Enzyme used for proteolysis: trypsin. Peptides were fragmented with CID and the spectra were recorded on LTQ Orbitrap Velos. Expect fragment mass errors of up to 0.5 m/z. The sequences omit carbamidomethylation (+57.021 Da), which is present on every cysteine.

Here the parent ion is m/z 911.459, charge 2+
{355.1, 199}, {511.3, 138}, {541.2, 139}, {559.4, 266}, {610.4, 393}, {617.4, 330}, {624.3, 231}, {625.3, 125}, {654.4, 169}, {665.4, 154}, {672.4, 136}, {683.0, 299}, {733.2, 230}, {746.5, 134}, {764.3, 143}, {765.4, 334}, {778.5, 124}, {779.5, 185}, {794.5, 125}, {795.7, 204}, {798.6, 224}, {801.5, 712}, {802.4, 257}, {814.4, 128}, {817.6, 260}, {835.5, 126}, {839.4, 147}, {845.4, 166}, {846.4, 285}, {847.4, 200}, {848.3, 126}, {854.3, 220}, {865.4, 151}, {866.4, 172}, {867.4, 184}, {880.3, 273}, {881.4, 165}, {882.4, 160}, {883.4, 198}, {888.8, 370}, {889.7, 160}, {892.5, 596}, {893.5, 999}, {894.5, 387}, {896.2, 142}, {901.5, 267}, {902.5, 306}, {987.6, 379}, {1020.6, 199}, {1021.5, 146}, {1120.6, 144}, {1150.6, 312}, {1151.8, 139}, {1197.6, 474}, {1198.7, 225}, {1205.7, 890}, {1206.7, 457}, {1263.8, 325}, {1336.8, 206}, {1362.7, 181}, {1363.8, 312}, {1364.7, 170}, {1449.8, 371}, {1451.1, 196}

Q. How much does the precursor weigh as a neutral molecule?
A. Evaluating 2 × (m/z − 1.00728) gives 1820.903 Da.

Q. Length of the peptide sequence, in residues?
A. The peptide has 16 residues.

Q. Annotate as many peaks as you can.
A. y7 (801.5); y9 (987.6); y10 (1150.6); y11 (1263.8); y12 (1362.7); b7 (835.5); b8 (892.5); b6-H2O (654.4); b7-H2O (817.6); b5 or y5 (559.4); b6 or y6 (672.4); prec-H2O^2 (902.5); y7 isotope (802.4)

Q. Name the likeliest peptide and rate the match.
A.
1. TWGDVLYGEELAALER: very strong, 99%

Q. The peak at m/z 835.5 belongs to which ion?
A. Peak m/z 835.5 -> b7: the first 7 residues (TWGDVLY), charge 1+.

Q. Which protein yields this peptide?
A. Oxidoreductase, NAD-dependent (MXAN_6016, Q1CZM2), residues 233 to 248.

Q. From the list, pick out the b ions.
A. b7 and b8.

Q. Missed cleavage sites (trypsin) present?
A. Missed cleavages: none.